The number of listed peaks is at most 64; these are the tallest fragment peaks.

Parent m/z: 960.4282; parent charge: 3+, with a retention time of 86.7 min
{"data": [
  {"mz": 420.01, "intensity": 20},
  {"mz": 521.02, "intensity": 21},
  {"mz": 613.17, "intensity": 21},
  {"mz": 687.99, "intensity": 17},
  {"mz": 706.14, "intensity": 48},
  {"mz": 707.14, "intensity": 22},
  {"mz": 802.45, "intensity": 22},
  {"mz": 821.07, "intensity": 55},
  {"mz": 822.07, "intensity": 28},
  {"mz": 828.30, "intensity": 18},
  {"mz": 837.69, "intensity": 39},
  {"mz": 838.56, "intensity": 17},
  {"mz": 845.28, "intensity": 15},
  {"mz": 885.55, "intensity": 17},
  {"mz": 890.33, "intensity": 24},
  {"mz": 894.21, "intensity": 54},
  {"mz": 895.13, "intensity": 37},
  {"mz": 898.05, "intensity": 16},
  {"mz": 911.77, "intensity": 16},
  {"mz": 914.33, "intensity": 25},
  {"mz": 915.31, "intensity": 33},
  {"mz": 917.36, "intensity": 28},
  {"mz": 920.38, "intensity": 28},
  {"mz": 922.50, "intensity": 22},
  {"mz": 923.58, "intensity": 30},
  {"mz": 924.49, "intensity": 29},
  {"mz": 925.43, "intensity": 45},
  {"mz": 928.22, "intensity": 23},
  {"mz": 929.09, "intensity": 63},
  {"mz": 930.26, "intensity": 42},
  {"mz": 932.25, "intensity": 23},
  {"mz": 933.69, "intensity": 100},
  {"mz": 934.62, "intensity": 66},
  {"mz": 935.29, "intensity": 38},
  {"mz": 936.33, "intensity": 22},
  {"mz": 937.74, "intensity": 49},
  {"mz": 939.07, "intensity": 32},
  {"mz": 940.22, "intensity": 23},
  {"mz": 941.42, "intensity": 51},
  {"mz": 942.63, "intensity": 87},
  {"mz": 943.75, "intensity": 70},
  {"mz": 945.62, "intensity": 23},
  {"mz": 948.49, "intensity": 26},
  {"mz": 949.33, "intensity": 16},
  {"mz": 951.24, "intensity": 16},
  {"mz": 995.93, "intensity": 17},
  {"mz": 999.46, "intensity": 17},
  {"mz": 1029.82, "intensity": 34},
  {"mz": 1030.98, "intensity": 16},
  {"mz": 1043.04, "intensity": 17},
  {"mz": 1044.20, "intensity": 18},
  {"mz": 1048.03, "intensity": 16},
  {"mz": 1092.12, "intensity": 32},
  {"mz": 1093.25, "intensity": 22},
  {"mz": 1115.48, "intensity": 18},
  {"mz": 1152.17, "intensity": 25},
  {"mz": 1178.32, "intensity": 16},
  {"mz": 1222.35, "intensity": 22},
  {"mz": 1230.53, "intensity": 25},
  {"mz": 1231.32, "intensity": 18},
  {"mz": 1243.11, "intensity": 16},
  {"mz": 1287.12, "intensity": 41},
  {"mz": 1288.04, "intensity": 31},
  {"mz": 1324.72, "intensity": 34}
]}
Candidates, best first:
- GFGFVTM[+15.9949]ASEAEMNDAISALDGQTMGGR 0.75
- GFGFVTMASEAEM[+15.9949]NDAISALDGQTMGGR 0.15
Localization is not certain.
Observed mass: 2878.263 Da
Interpreted peaks, taking the likeliest candidate: 821.07 [y_8+], 894.21 [b_17++], 937.74 [b_18++], 706.14 [y_7+], 1287.12 [b_25-H2O++], 837.69 [b_16++], 1324.72 [b_26++], 1029.82 [b_20++], 1092.12 [y_11+], 822.07 [y_8+ isotope], 1230.53 [b_24++], 914.33 [b_9+], 707.14 [y_7+ isotope], 1093.25 [y_11+ isotope], 802.45 [b_15++], 521.02 [y_5+], 420.01 [y_4+]

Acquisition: Digestion was done with trypsin. Fragmentation technique: CID. Fragments were measured at unit resolution, so match them within 0.5 m/z.